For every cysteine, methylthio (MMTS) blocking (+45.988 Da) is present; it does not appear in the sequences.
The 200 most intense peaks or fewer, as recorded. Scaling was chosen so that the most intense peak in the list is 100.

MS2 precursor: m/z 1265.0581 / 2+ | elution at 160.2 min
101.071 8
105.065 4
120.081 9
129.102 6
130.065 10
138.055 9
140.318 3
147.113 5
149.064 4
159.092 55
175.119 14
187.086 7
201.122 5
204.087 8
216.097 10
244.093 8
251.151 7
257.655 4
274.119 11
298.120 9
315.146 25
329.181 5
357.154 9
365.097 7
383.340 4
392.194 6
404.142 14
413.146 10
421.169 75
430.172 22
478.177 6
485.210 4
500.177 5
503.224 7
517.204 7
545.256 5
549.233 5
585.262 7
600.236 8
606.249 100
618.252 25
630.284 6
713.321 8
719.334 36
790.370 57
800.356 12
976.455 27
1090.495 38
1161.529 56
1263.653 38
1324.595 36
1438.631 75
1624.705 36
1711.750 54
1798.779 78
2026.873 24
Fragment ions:
y5: 606.249
y15: 1798.779
y3: 421.169
y12: 1438.631
y7: 790.370
y10: 1161.529
immonium W: 159.092
y14: 1711.750
y9: 1090.495
y11: 1324.595
y6: 719.334
y13: 1624.705
y8: 976.455
b5: 618.252
int WQ: 315.146
y17: 2026.873
int WQD: 430.172
y3-17: 404.142
y1: 175.119
b7-18: 800.356
int SW: 274.119
int QD-28: 216.097
b3-18: 357.154
b6-18: 713.321
int QD: 244.093
b5-18: 600.236
immonium Q: 101.071
b4: 503.224
int SWQD: 517.204
y4: 549.233
int LS: 201.122
b4-18: 485.210
Suggested sequence: TSWQDLSSWNYANWAIGQPCR
Confidence: 0.99
Formula: C112H157N31O33S2
Precursor error: +0.6 ppm
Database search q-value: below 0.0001
Protein match: Tandem PRG2/PRG3 pair (PGR2/3, A0A1L1RYE4)
Location: 102-122
Stretches of unproven order: T1-Q4, P19-C20

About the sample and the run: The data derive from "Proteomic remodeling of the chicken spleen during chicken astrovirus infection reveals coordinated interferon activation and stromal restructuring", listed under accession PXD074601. The sample was obtained from Gallus gallus. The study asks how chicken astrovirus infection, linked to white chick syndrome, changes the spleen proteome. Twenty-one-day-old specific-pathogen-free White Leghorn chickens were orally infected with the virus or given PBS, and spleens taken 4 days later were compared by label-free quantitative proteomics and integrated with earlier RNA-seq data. Recorded for this sample: strain: specific-pathogen-free White Leghorn; material: spleen; time: 4 days post-infection. The enzyme used for digestion was trypsin. Data acquired on Q Exactive.